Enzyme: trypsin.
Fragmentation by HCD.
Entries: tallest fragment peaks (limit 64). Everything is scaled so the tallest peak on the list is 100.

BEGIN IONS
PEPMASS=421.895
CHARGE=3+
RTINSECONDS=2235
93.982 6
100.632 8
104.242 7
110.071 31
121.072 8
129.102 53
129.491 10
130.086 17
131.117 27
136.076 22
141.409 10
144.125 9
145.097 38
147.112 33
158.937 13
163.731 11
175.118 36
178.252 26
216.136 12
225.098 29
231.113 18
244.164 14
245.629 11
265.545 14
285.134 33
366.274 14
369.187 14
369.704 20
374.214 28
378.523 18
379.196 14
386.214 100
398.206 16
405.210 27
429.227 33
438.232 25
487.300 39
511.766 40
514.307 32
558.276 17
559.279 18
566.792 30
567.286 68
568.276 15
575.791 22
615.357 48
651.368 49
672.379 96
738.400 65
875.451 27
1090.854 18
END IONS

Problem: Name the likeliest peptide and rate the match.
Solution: IQFHSHKPNR, 99%

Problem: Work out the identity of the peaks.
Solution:
386.214: y3
567.286: y9-NH3++
738.400: y6
651.368: y5
511.766: y8++
175.118: y1
429.227: y7-H2O++
285.134: int. FH
514.307: y4
110.071: imm. H
566.792: y9-H2O++
225.098: int. HS
875.451: y7
438.232: y7++
575.791: y9++
369.704: y6++
369.187: y3-NH3

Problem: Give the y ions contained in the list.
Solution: y1, y3, y4, y5, y6, y7, y8 and y9.

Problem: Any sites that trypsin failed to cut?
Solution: It has none.